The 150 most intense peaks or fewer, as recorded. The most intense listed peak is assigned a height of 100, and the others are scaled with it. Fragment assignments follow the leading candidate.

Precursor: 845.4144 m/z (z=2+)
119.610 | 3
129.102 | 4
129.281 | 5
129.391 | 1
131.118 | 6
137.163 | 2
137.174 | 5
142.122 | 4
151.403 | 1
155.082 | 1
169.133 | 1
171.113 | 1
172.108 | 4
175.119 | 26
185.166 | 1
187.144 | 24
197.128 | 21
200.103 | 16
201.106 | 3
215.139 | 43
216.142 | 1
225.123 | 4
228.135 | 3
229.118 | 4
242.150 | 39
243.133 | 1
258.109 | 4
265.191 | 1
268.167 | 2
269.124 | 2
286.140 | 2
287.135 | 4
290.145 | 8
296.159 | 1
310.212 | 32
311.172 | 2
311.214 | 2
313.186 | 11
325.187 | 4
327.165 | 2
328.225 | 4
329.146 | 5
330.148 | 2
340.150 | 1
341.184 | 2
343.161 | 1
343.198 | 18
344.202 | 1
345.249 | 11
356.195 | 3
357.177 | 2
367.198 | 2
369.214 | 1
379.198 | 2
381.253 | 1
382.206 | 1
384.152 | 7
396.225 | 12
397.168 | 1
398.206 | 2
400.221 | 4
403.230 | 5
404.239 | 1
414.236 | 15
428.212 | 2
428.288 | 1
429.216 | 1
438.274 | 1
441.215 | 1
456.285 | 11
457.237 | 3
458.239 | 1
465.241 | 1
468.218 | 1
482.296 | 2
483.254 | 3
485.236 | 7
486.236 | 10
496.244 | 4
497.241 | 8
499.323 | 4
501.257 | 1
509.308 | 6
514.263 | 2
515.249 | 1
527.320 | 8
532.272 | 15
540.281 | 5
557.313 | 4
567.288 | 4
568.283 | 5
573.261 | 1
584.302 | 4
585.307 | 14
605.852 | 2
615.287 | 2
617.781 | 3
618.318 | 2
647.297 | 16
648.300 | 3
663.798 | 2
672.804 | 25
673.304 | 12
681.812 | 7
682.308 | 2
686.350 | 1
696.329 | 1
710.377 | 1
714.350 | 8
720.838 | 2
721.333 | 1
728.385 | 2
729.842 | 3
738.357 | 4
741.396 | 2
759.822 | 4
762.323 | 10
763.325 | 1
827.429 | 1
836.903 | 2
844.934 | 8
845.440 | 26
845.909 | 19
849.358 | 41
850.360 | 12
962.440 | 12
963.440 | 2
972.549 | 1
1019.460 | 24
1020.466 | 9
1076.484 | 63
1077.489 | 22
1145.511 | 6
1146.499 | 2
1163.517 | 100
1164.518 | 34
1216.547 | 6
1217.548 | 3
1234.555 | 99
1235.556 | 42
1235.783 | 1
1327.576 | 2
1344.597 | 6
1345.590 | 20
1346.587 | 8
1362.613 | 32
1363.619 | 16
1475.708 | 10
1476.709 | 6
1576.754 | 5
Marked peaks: internal-GL at 171.113, internal-QA-CO at 172.108, y1 at 175.119, a2 at 187.144, b2-H2O at 197.128, internal-QA at 200.103, internal-QA 13C at 201.106, b2 at 215.139, b2 13C at 216.142, internal-EI-H2O at 225.123, internal-GGL at 228.135, internal-ID at 229.118, internal-IQ at 242.150, internal-EI at 243.133, internal-QAS-H2O at 269.124, internal-QAS at 287.135, y2 at 290.145, b3-H2O at 310.212, b3-H2O 13C at 311.214, internal-IQA at 313.186, internal-TIQ-H2O at 325.187, b3 at 328.225, internal-TIQ at 343.198, internal-TIQ 13C at 344.202, internal-IQAS at 400.221, y3 at 403.230, internal-TIQA at 414.236, a4 at 428.288, b4-H2O at 438.274, b4 at 456.285, a5 at 499.323, b5-H2O at 509.308, y4-H2O at 514.263, y4-NH3 at 515.249, b5 at 527.320, y4 at 532.272, y11-H2O 2+ at 573.261, y12 2+ at 617.781, y5 at 647.297, y5 13C at 648.300, y13-H2O 2+ at 672.804, y13-H2O 2+ 13C at 673.304, y13 2+ at 681.812, y13 2+ 13C at 682.308, b8-H2O at 710.377, b8 at 728.385, y14-NH3 2+ at 729.842, y14 2+ at 738.357, y6 at 762.323, y6 13C at 763.325, precursor-NH3 2+ at 836.903, y7 at 849.358, y7 13C at 850.360, y8 at 962.440, y8 13C at 963.440, y9 at 1019.460, y9 13C at 1020.466, y10 at 1076.484, y10 13C at 1077.489, y11-H2O at 1145.511, y11-NH3 at 1146.499, y11 at 1163.517, y11 13C at 1164.518, y12-H2O at 1216.547, y12-H2O 13C at 1217.548, y12 at 1234.555, y12 13C at 1235.556, y13-H2O at 1344.597, y13-NH3 at 1345.590, y13-NH3 13C at 1346.587, y13 at 1362.613, y13 13C at 1363.619, y14 at 1475.708, y14 13C at 1476.709, y15 at 1576.754
Peptide candidates:
1. ITIQASGGLSDDEIDR - 99%
Mass error: -4.4 ppm; Intensity explained: 79%; Bonds covered: 15 of 15; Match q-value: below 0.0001

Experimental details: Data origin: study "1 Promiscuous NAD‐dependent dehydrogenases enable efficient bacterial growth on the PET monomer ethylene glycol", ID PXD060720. The origin of the sample is Paracoccus denitrificans SD1. The sample was digested using trypsin. Instrument: Orbitrap Exploris 480 (fragmentation by HCD).